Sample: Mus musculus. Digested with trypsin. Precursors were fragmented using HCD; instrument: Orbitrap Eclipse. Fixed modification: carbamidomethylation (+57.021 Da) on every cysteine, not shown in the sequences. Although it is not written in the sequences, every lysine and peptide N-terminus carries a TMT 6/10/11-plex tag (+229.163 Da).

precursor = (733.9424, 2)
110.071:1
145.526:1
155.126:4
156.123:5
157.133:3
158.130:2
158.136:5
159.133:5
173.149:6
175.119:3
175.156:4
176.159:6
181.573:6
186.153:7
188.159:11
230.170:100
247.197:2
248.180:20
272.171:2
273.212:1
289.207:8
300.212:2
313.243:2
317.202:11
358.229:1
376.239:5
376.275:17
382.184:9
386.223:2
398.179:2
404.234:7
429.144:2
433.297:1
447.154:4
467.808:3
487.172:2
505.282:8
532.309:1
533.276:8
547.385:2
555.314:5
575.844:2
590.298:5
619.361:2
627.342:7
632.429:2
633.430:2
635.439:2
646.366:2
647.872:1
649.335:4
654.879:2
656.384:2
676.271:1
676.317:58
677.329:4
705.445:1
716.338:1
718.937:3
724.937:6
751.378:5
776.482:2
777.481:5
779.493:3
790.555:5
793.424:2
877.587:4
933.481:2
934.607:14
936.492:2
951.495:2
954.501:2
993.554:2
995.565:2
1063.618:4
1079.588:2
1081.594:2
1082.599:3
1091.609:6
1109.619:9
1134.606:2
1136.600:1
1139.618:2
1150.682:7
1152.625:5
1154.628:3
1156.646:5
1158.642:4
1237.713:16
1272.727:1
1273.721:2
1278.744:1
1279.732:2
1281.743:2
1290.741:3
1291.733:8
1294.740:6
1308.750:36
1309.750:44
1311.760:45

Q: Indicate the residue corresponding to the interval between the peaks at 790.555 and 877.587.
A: For a gap of 87.032, the match is serine (S), with residue mass 87.032.

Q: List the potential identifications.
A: SSEGSGKK - 99%

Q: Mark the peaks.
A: 230.170 is tag ion, 289.207 is a1, 317.202 is b1, 376.239 is a2, 376.275 is y1, 386.223 is b2-H2O, 404.234 is b2, 467.808 is y5 2+, 505.282 is a3, 533.276 is b3, 575.844 is y7 2+, 590.298 is b4, 649.335 is a5, 677.329 is b5, 716.338 is b6-H2O, 724.937 is prec-H2O 2+, 790.555 is y3, 877.587 is y4, 934.607 is y5, 1063.618 is a7, 1091.609 is b7, 1150.682 is y7

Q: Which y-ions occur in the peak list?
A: y1, y3, y4, y5 and y7.

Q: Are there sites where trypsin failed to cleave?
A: 1 missed, following K7.